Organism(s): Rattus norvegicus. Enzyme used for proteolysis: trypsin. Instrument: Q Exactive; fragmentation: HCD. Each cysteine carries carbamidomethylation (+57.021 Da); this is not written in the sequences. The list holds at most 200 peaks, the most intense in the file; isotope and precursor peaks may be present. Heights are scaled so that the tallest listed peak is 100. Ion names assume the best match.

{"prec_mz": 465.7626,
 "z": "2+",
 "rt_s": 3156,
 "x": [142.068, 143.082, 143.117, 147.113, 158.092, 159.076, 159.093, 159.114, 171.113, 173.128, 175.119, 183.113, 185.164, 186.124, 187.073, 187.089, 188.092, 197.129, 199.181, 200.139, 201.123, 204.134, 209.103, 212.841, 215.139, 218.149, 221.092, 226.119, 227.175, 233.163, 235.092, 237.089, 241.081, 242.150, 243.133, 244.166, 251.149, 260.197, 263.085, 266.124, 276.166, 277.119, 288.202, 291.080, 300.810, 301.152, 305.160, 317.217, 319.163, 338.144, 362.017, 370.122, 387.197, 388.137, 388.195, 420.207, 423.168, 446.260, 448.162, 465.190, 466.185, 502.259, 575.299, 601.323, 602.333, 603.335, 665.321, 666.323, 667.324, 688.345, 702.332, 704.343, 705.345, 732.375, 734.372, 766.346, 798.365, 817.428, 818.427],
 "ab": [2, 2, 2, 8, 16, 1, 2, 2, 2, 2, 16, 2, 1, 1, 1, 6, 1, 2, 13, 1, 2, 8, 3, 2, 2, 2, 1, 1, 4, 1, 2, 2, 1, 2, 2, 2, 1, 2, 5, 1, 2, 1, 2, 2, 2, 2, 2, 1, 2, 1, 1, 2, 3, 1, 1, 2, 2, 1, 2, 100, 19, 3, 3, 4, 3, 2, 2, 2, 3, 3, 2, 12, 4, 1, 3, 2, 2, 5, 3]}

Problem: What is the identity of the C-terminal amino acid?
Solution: Lysine, written K.

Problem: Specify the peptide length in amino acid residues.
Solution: Number of residues: 8.

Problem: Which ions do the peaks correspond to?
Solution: 199.181 (a2), 704.343 (y6), 147.113 (y1), 817.428 (y7), 705.345 (y6 13C), 227.175 (b2), 818.427 (y7 13C), 575.299 (y5), 201.123 (y2-NH3), 218.149 (y2), 370.122 (int. EEE-H2O), 388.137 (int. EEE), 317.217 (y3), 200.139 (y2-H2O), 446.260 (y4)

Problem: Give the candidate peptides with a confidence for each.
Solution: {"LLEEEVAK": "almost certain"}